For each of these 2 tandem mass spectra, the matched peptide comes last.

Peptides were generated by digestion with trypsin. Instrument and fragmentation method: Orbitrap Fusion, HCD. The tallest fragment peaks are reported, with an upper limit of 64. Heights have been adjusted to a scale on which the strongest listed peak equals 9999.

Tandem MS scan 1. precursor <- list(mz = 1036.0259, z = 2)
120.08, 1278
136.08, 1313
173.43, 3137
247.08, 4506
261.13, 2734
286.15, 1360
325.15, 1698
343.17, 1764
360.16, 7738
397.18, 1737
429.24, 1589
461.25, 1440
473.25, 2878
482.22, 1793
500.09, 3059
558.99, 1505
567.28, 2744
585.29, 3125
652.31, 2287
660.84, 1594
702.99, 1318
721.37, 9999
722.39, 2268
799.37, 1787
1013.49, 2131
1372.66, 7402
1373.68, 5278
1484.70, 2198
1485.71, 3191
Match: GDLGLEIPYYEVPYWQK via the M+1 peak, strong
Labelled peaks: 136.08 [immonium Y], 286.15 [b_3], 325.15 [b_4-H2O], 343.17 [b_4], 461.25 [y_3], 567.28 [b_6-H2O], 585.29 [b_6], 652.31 [internal PYYEV], 721.37 [y_5], 1372.66 [y_10]

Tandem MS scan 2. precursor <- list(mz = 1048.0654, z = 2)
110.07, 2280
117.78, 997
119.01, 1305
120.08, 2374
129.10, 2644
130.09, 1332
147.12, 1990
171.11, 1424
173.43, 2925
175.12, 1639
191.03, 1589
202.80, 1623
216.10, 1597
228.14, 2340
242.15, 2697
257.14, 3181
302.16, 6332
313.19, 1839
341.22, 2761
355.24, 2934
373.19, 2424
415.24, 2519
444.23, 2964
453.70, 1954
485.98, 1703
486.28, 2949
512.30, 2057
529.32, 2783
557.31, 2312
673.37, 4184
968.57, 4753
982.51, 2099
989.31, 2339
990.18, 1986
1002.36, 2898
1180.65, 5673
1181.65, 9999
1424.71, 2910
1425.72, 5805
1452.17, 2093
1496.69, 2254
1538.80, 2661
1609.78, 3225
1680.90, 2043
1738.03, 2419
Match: GLMIAAIEDPDPVVFLEHK via the M+1 peak, very strong
Labelled peaks: 110.07 [immonium H], 120.08 [immonium F], 129.10 [y_1-H2O], 130.09 [y_1-NH3], 147.12 [y_1], 171.11 [b_2], 302.16 [b_3], 415.24 [b_4], 486.28 [b_5], 529.32 [a_6], 557.31 [b_6], 673.37 [y_5], 968.57 [y_8], 1180.65 [y_10], 1181.65 [y_10 13C], 1424.71 [y_12], 1425.72 [y_12 13C]